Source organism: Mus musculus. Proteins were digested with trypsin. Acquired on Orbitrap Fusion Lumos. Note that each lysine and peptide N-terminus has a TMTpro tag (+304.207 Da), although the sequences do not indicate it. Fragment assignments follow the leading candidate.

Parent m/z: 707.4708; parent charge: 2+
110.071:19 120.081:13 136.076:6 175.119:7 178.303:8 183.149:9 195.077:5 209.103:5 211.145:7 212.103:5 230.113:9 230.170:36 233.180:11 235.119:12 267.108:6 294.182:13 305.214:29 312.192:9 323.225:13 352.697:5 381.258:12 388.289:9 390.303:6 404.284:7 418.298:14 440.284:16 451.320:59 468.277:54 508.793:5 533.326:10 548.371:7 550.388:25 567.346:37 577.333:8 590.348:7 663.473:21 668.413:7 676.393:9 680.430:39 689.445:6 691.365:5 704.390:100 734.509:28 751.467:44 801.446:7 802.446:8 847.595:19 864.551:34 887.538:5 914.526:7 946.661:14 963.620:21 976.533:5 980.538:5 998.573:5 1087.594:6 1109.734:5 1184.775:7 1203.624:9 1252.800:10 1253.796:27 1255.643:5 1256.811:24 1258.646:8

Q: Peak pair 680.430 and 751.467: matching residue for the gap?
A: The gap is 71.037, which matches alanine (A), residue mass 71.037.

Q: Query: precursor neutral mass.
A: Computed: 1412.927 Da. Method: (m/z − 1.00728) × 2.

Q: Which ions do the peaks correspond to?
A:
y1 451.320
b1 468.277
b4 751.467
b3 680.430
b2 567.346
b5 864.551
cleaved tag 305.214
y4 734.509
y2 550.388
y3 663.473
b6 963.620
y5 847.595
a1 440.284
y6 946.661
imm Y 136.076

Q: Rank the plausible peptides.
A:
* YVLALVK - 0.99

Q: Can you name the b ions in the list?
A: b1, b2, b3, b4, b5 and b6.

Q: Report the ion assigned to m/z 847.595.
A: The ion observed at m/z 847.595 is y5. It represents the last 5 residues (LALVK), charge 1+.

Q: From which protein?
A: RNA-binding protein 26 (Rbm26, Q6NZN0), residues 35 to 41.